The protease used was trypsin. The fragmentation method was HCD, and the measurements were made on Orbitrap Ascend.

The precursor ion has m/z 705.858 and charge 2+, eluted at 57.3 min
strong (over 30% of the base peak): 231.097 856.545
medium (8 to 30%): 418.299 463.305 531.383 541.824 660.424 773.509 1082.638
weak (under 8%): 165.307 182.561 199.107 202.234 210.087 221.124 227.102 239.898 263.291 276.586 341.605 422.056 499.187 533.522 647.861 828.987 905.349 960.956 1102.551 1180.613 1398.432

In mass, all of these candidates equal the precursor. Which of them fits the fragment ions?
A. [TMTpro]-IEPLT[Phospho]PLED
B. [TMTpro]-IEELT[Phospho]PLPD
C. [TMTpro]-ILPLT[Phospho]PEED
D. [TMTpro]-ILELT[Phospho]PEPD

[TMTpro]-ILELT[Phospho]PEPD (D). Totals of matched b and y ions: 1 for A, 3 for B, 2 for C and 6 for D.

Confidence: 0.99
What each peak is: 199.107: internal-PE-CO; 227.102: internal-PE; 231.097: y2; 418.299: b1; 531.383: b2; 660.424: b3; 773.509: b4; 856.545: b5-H3PO4; 1082.638: b7-H3PO4; 1180.613: b7